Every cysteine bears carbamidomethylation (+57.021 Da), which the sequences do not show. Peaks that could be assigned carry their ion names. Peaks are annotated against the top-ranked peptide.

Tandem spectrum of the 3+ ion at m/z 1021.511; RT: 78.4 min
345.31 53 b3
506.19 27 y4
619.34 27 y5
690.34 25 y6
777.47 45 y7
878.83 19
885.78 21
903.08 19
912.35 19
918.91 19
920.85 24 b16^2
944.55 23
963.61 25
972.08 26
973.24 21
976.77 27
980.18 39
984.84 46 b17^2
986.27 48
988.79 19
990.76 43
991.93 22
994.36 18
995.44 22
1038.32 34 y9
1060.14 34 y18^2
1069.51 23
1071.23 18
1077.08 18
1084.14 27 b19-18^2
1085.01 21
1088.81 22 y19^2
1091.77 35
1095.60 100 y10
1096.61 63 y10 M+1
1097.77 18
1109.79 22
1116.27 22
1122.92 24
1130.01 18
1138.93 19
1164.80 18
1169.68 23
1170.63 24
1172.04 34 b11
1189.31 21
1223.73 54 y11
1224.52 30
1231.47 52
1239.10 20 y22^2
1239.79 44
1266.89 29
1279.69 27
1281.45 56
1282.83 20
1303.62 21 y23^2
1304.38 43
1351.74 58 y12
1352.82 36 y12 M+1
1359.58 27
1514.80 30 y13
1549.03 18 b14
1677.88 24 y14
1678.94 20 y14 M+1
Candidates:
- CAIIKTSLGKVTLYYQQGCTSALNCGR (very strong)
PTMs: only the fixed ones | Cleavages seen: 16 of 26 | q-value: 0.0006 | Source protein: HEP21 secreted LY6/PLAUR domain containing, MHCB region (HEP21, E6N1V2) | Position in protein: 49-75 | Protein's organism: Gallus gallus | Neutral mass: 3061.511 Da | Order not shown by the fragments: C1-I3, T6-L8, K10-V11, T12-L13, C19-T20, N24-R27

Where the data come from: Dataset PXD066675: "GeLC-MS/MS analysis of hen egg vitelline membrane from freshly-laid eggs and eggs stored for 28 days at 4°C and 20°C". organism=Gallus gallus. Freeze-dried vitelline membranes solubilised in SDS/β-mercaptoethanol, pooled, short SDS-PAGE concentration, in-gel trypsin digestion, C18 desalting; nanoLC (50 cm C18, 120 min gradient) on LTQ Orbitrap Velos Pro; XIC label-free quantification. Experimental condition: strain: Lohmann Tradition laying hens; material: egg vitelline membrane; time: 0 days (freshly laid); treatment: none (freshly laid). Proteins were cut into peptides with trypsin. Analysis was carried out on LTQ Orbitrap Velos. Fragment masses are of low resolution, good to about 0.5 m/z.